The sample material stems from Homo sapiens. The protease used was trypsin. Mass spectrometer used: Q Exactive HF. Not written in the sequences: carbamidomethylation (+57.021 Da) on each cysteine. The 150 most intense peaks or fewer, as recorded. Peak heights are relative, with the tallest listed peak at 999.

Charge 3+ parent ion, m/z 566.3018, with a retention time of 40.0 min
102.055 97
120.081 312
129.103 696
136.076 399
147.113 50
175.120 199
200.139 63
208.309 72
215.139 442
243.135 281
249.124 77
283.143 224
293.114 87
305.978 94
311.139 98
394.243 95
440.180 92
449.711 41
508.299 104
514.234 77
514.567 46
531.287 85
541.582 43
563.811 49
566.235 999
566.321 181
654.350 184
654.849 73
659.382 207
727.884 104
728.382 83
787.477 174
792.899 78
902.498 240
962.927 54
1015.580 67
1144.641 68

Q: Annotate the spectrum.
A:
175.120  y1
531.287  y4
659.382  y5
787.477  y6
394.243  y6++
902.498  y7
1015.580  y8
508.299  y8++
1144.641  y9
654.350  y10++
727.884  y11++
243.135  b2
563.811  y9-H2O++
215.139  a2
283.143  int. FY-CO
293.114  int. YE
311.139  int. FY
440.180  int. EFY
102.055  E immonium
120.081  F immonium
136.076  Y immonium
654.849  y10++ 13C
728.382  y11++ 13C

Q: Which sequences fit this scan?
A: IEFYELDKKENIR [99%]

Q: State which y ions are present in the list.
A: y1, y4, y5, y6, y7, y8, y9, y10 and y11.

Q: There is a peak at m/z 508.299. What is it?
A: m/z 508.299 is assigned as y8++, that is, the last 8 residues (LDKKENIR), charge 2+.